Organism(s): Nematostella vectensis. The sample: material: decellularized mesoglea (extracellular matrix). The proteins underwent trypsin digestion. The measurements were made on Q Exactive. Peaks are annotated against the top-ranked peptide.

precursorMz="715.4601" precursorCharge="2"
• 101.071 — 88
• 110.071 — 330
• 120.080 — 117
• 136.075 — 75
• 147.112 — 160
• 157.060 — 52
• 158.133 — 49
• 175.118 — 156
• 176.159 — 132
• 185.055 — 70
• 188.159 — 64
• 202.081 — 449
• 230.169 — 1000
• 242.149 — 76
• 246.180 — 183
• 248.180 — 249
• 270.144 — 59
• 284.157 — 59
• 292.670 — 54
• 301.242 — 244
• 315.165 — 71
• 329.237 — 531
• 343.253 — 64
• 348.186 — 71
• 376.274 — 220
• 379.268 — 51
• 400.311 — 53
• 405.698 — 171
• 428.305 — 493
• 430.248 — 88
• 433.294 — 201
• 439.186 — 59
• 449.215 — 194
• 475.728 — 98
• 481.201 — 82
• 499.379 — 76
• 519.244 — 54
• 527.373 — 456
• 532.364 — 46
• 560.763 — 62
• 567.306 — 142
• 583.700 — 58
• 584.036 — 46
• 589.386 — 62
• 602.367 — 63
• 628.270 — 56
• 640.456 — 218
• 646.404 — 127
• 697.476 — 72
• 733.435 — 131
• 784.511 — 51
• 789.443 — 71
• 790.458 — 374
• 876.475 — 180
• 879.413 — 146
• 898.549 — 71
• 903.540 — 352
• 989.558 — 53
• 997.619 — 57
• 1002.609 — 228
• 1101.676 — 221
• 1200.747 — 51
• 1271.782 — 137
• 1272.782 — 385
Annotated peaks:
376.274: y_1 +K[TMT6plex]
433.294: y_2 +G
532.364: y_3 +V
589.386: y_4 +G
646.404: y_5 +G
733.435: y_6 +S
790.458: y_7 +G
903.540: y_8 +L
1002.609: y_9 +V
1101.676: y_10 +V
329.237: b_1 +[TMT6plex]-V
428.305: b_2 +V
527.373: b_3 +V
640.456: b_4 +L
697.476: b_5 +G
784.511: b_6 +S
898.549: b_8 +GG
997.619: b_9 +V
301.242: a_1
400.311: a_2
499.379: a_3
202.081: internal-GSG
315.165: internal-LGSG
230.169: whole tag
Proposed sequence: [TMT6plex]-VVVLGSGGVGK[TMT6plex]
How sure: almost certain
Lower-ranked matches: none close
Modifications: a TMT 6/10/11-plex tag on the N-terminus and a TMT 6/10/11-plex tag on K11; Elemental formula: C59[13C]8H118N14[15N]2O17; Calculated mass: 1428.9070 Da; Precursor error: -0.9 ppm; Bonds covered: 10 of 10; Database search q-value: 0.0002; Order not fixed by the main ion series: none